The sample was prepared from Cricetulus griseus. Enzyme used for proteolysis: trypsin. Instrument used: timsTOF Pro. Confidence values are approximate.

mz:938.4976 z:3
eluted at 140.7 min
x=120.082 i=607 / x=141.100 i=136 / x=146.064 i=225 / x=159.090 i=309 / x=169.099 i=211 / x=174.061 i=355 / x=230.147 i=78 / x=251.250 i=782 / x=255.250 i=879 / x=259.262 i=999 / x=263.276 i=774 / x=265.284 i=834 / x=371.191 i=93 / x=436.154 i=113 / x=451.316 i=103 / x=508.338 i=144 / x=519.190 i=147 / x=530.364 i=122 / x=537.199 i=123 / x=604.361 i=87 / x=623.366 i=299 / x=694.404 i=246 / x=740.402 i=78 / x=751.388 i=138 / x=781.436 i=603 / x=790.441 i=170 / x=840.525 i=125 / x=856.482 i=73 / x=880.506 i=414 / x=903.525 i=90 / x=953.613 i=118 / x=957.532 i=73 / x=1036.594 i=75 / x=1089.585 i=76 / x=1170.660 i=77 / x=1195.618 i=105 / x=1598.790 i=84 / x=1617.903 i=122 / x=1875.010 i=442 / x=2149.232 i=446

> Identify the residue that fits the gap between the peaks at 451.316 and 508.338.
The peaks are 57.022 apart, matching glycine (G) with residue mass 57.021.

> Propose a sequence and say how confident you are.
[Acetyl]-MDFTQPK[TMTpro]PAAALC[Carbamidomethyl]GVVSADGK[TMTpro], almost certain, 99%

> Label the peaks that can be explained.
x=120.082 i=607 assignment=imm(F) / x=141.100 i=136 assignment=unknown / x=146.064 i=225 assignment=a1 / x=159.090 i=309 assignment=unknown / x=169.099 i=211 assignment=unknown / x=174.061 i=355 assignment=b1 / x=230.147 i=78 assignment=unknown / x=251.250 i=782 assignment=unknown / x=255.250 i=879 assignment=unknown / x=259.262 i=999 assignment=unknown / x=263.276 i=774 assignment=unknown / x=265.284 i=834 assignment=unknown / x=371.191 i=93 assignment=unknown / x=436.154 i=113 assignment=b3 / x=451.316 i=103 assignment=y1 / x=508.338 i=144 assignment=y2 / x=519.190 i=147 assignment=b4-18 / x=530.364 i=122 assignment=unknown / x=537.199 i=123 assignment=b4 / x=604.361 i=87 assignment=unknown / x=623.366 i=299 assignment=y3 / x=694.404 i=246 assignment=y4 / x=740.402 i=78 assignment=unknown / x=751.388 i=138 assignment=unknown / x=781.436 i=603 assignment=y5 / x=790.441 i=170 assignment=unknown / x=840.525 i=125 assignment=internal-PK[TMTpro]PAAA / x=856.482 i=73 assignment=unknown / x=880.506 i=414 assignment=y6 / x=903.525 i=90 assignment=unknown / x=953.613 i=118 assignment=unknown / x=957.532 i=73 assignment=unknown / x=1036.594 i=75 assignment=y8 / x=1089.585 i=76 assignment=unknown / x=1170.660 i=77 assignment=unknown / x=1195.618 i=105 assignment=unknown / x=1598.790 i=84 assignment=unknown / x=1617.903 i=122 assignment=unknown / x=1875.010 i=442 assignment=unknown / x=2149.232 i=446 assignment=y16

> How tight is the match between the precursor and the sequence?
Error -1.4 ppm vs. calculated m/z 938.4989.

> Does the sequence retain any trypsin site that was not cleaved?
Zero.

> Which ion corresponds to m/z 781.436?
m/z 781.436 is identified as y5, representing the last 5 residues (SADGK), charge 1+.